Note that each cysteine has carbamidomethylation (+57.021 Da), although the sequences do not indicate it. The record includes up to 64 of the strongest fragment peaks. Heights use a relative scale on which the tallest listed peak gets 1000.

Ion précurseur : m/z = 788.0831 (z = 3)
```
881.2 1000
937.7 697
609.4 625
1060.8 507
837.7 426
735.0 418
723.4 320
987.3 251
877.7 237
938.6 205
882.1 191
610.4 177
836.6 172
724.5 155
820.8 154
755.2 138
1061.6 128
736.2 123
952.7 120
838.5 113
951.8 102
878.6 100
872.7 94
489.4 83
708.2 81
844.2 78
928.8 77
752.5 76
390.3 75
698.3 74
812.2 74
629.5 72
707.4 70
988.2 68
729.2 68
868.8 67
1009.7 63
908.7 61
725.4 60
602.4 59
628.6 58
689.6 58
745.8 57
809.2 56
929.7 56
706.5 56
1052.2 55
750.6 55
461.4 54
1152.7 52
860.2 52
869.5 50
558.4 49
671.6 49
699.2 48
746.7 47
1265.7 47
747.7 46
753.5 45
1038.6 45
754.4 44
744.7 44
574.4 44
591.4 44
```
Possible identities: {"IEFVLSN(+0.98)SGHIQSILNPPGNPK": "75%", "IEFVLSNSGHIQ(+0.98)SILNPPGNPK": "20%"}
Positional isomers that this scan does not fully resolve.
From protein: Poly(3-hydroxyalkanoate) polymerase 1 (phaA, Q88D25)
Residues: 470-491
Protein's organism: Pseudomonas putida
Precursor neutral mass: 2361.227 Da
Fragment assignments, assuming the first: b3 390.3 | b4 489.4 | b5 602.4 | y6 609.4 | y6 M+1 610.4 | b6 689.6 | y7-NH3 706.5 | y13(2+) 708.2 | y7 723.4 | y7 M+1 724.5 | b14-H2O(2+) 755.2 | b15(2+) 820.8 | y8 836.6 | y16(2+) 837.7 | b16(2+) 877.7 | y17(2+) 881.2 | y18(2+) 937.7 | y19(2+) 987.3 | y20(2+) 1060.8

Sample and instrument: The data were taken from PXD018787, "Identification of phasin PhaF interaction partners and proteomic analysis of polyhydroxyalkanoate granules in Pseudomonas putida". The biological material was derived from Pseudomonas putida KT2440. Sample conditions: strain: KT2440; material: PHA granules; medium: M63 nitrogen-limited minimal medium with 15 mM sodium octanoate; time: 24 hours; extract: sucrose gradient granule isolation. For digestion, trypsin was used. The measurements used LTQ Orbitrap Velos as the mass spectrometer and CID for fragmentation. Expect fragment mass errors of up to 0.5 m/z.